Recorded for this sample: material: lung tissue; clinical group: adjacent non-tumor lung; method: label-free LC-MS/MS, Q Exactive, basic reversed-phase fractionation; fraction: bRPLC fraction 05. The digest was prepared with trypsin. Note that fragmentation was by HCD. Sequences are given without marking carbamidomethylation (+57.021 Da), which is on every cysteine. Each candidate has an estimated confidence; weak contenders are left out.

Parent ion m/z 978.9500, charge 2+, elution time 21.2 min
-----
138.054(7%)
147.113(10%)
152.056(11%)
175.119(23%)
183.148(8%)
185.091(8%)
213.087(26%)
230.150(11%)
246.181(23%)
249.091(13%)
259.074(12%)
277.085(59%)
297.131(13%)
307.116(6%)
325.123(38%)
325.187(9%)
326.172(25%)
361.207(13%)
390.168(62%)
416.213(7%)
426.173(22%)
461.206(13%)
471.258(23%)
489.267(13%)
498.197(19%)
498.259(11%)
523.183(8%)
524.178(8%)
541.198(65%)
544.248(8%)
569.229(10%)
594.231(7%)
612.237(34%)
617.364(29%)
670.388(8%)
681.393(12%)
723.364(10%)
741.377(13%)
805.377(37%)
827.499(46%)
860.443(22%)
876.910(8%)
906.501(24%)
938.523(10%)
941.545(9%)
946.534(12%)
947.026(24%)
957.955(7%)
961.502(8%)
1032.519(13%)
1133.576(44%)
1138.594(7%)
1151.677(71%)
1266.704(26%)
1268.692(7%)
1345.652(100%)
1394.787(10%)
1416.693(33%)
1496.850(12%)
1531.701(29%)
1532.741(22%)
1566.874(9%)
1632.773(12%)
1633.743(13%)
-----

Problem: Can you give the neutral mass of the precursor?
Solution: 1955.885 Da. Working: subtract the proton mass 1.00728 from the m/z, then multiply by 2.

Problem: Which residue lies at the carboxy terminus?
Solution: R = arginine.

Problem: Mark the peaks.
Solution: y1 at 175.119, y7 at 860.443, y8 at 961.502, y9 at 1032.519, y10 at 1133.576, y12 at 1345.652, y13 at 1416.693, y14 at 1531.701, y15 at 1632.773, b3 at 325.123, b4 at 426.173, b5 at 541.198, b6 at 612.237, y16-NH3^2+ at 876.910, b3-H2O at 307.116, b5-H2O at 523.183, b6-H2O at 594.231, a3 at 297.131

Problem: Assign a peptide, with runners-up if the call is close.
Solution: [+43.0058]-GSHTDAPDTATGNCLLQR
Estimated probability: 99%

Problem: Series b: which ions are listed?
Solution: b3, b4, b5 and b6.

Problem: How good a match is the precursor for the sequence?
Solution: The error is +5.1 ppm relative to the theoretical m/z of 978.9451.